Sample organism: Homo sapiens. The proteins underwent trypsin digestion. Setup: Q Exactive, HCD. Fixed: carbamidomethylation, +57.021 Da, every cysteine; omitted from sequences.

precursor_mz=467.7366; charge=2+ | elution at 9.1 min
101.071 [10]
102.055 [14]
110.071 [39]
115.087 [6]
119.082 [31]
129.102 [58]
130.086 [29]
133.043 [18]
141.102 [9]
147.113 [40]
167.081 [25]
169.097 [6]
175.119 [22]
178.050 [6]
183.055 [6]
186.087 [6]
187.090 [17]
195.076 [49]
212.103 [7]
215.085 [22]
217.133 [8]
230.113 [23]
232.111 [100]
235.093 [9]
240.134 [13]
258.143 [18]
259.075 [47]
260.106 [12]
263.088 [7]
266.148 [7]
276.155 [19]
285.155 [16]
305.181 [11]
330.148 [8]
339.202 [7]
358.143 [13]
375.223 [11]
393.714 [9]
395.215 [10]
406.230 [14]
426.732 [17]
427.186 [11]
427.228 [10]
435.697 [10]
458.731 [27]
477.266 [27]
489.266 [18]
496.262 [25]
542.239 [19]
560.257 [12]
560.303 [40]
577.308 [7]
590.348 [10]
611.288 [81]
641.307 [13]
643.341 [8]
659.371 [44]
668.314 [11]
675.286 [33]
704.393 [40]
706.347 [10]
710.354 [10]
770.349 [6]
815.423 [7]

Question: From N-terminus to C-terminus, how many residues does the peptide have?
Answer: 8 residues.

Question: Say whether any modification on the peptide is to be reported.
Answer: Yes. Mods: oxidation on M2.

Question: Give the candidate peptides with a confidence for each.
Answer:
#1 QM(+15.99)VANVEK - near certain

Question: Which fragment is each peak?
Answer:
  101.07 a_1
  102.06 immonium E
  129.10 y_1-H2O
  130.09 y_1-NH3
  147.11 y_1
  212.10 b_2-CH4SO
  258.14 y_2-H2O
  259.08 b_2-NH3
  276.16 y_2
  285.16 VAN internal
  358.14 b_3-NH3
  375.22 y_3
  458.73 prec-H2O 2+
  489.27 y_4
  542.24 b_5-H2O
  560.30 y_5
  641.31 b_6-H2O
  659.37 y_6
  770.35 b_7-H2O

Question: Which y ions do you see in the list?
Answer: y1, y2, y3, y4, y5 and y6.

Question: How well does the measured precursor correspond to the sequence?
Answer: The computed m/z is 467.7368; the error is therefore -0.3 ppm.